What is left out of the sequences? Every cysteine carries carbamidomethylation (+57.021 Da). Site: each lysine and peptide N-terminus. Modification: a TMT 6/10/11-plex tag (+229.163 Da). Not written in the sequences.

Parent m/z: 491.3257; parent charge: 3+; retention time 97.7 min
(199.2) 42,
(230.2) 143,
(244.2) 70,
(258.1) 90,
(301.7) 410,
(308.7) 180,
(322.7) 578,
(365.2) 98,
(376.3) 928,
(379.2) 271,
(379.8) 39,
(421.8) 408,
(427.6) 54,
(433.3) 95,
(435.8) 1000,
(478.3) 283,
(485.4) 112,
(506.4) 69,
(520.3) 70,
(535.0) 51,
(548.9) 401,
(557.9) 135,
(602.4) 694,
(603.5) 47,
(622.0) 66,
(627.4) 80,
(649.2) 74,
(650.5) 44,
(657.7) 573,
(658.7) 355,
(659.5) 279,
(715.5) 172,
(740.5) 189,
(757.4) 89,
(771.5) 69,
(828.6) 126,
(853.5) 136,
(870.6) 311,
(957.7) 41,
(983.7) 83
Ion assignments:
y(1) +K: 376.3
y(3) +LL: 602.4
y(3)++: 301.7
y(4) +L: 715.5
y(5) +L: 828.6
y(6) +E: 957.7
b(2)++ +RE: 258.1
b(3)++ +E: 322.7
b(4) +L: 757.4
b(4)++: 379.2
b(5) +L: 870.6
b(5)++: 435.8
b(6) +L: 983.7
b(7)++ +L: 548.9
y(7)-H2O++: 535.0
b(3)-NH3: 627.4
b(5)-NH3: 853.5
p-H2O+++: 485.4
y(3) M+1: 603.5
Best hit: REELLLLK 99%
Modified residues: only the fixed ones
Molecular formula: C62[13C]8H124N14[15N]2O17
Calculated monoisotopic mass: 1470.9539 Da
Bonds covered: 6 of 7
Taxon: Homo sapiens

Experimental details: Sample from Homo sapiens. Conditions of this sample: run type: fraction series; strain: Jurkat; material: cells; health: T-cell acute lymphoblastic leukemia cell line; time: 4 hours; tmt channels: vehicle (DMSO) x3, ALV1 1 µM, ALV2 1 µM; fraction: 11. Digest: trypsin. Mass spectrometer: Orbitrap Fusion Lumos. Fragmentation method: CID. Fragment masses are of low resolution, good to about 0.5 m/z.